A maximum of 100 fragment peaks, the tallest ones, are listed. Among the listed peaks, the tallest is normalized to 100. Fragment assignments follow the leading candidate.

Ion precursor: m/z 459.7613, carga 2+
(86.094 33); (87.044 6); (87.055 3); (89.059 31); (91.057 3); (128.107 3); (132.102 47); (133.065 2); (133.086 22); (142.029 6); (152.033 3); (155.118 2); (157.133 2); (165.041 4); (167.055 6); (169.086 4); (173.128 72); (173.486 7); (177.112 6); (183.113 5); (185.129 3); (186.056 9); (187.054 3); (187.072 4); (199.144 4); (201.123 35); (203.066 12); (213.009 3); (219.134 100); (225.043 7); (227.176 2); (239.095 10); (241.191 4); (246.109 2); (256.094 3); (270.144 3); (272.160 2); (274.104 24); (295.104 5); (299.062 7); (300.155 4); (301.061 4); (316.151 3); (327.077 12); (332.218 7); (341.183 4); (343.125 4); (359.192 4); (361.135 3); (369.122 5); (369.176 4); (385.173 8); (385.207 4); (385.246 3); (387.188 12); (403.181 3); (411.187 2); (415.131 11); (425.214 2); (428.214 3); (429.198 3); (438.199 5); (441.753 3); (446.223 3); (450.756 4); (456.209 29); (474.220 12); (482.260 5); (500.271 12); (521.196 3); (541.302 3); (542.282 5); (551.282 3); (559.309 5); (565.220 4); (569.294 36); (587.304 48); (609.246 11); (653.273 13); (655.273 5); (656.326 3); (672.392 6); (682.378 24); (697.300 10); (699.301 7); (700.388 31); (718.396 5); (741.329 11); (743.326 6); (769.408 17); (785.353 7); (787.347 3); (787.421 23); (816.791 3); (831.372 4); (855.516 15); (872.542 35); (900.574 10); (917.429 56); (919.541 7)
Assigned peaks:
| m/z | ion |
|---|---|
| 132.102 | y1 |
| 157.133 | int. AL-CO |
| 173.128 | a2 |
| 183.113 | b2-H2O |
| 185.129 | int. AL |
| 187.072 | int. DA |
| 201.123 | b2 |
| 203.066 | int. SD |
| 219.134 | y2 |
| 227.176 | int. LI |
| 256.094 | int. SDA-H2O |
| 270.144 | b3-H2O |
| 274.104 | int. SDA |
| 300.155 | int. DAL |
| 316.151 | int. LSD |
| 332.218 | y3 |
| 385.173 | b4-H2O |
| 385.246 | int. ALIS |
| 387.188 | int. LSDA |
| 403.181 | b4 |
| 446.223 | a5 |
| 450.756 | precursor-H2O++ |
| 456.209 | b5-H2O |
| 474.220 | b5 |
| 559.309 | a6 |
| 569.294 | b6-H2O |
| 587.304 | b6 |
| 672.392 | a7 |
| 682.378 | b7-H2O |
| 700.388 | b7 |
| 718.396 | y7 |
| 769.408 | b8-H2O |
| 787.421 | b8 |
Best hit: SLSDALISL
Confidence: almost certain, 98%
PTMs: none
Molecular formula: C40H71N9O15
Monoisotopic mass: 917.5070 Da
Precursor mass error: +1.2 ppm
Protein: Nck-associated protein 1 (NCKAP1, Q9Y2A7)
Protein positions: 202-210
Protein's organism: Homo sapiens
Observed mass: 917.508 Da

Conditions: Taxonomy: Homo sapiens. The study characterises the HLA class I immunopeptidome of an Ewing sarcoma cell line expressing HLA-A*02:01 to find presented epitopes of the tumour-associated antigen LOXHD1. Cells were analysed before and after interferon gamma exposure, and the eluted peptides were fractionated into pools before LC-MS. The sample: run type: fraction series; strain: SK-N-MC expressing HLA-A*02:01; material: cells; health: Ewing sarcoma; treatment: untreated; extract: HLA class I peptides (bb7.2 immunoprecipitation); fraction: 1. No digest: the peptides were measured without adding a protease. The instrument used was Orbitrap Fusion.